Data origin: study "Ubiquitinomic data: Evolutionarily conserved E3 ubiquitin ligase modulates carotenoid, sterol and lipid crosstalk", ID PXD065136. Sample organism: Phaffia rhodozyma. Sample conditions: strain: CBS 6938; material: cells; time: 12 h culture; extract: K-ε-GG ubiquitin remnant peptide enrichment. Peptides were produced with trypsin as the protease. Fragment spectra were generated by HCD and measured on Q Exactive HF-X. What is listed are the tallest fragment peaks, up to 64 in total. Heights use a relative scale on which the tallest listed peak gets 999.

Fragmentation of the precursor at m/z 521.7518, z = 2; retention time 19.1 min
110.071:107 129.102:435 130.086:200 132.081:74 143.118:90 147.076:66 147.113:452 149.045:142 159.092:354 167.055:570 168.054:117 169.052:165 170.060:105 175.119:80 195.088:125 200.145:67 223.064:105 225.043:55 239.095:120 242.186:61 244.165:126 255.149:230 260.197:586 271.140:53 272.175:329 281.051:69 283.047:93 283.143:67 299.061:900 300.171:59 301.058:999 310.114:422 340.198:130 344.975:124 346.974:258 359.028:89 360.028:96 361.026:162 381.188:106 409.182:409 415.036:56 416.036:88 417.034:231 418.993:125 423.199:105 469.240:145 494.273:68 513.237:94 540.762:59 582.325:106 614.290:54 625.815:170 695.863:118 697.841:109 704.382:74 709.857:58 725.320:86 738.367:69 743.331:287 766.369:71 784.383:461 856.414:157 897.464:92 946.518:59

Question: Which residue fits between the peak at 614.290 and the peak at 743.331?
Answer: The gap comes to 129.041. The residue that fits is glutamate (E), residue mass 129.043.

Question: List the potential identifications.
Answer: WLEENSHK 99%

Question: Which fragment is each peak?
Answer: 110.071 [imm H], 129.102 [y1-H2O], 130.086 [y1-NH3], 147.113 [y1], 159.092 [imm W], 272.175 [a2], 300.171 [b2], 513.237 [parent-NH3++], 614.290 [y5], 725.320 [y6-H2O], 743.331 [y6], 856.414 [y7]

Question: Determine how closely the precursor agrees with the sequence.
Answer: Using the theoretical m/z of 521.7513, one obtains an error of +1.0 ppm.

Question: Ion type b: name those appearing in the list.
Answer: b2.

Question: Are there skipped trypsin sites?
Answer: The peptide contains none.

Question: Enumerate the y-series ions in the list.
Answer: y1, y5, y6 and y7.